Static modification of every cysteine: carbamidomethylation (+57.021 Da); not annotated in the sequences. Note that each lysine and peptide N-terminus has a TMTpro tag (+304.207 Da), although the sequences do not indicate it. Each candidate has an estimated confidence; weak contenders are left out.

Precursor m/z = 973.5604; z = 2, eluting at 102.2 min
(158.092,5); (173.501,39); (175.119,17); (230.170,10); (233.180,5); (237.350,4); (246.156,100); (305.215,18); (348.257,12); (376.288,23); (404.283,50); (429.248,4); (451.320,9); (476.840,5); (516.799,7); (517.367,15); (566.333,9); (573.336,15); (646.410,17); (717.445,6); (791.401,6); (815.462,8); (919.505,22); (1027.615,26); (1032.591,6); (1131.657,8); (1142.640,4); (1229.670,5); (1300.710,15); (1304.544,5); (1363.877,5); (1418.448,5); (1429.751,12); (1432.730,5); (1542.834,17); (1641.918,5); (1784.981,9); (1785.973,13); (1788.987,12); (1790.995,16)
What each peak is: y1-NH3 158.092; y1 175.119; y2 246.156; whole tag 305.215; a1 376.288; b1 404.283; b2 517.367; y5 573.336; b3 646.410; b4 717.445; y7 815.462; b6 919.505; y9 1027.615; b7 1032.591; b8 1131.657; y10 1142.640; y11 1229.670; y12 1300.710; y13 1429.751; y14 1542.834
Sequences that fit:
#1 VIEASDIVLEVLDAR - secure, 99%
Chemical formula: C80[13C]7H149N19[15N]2O28
Mass error: +0.3 ppm
Intensity explained: 68%
Backbone bonds with an ion: 11 of 14
Protein: Guanine nucleotide-binding protein-like 3 (Gnl3, Q811S9)
Protein positions: 135-149
Species: Rattus norvegicus
Order not fixed by the main ion series: L9-E10, V11-D13

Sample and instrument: Source species: Rattus norvegicus. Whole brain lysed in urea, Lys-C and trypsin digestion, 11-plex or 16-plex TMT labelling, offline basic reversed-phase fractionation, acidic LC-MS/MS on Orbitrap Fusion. Experimental condition: material: whole brain. enzyme=trypsin. For these measurements the instrument was Orbitrap Fusion and fragmentation was done by HCD.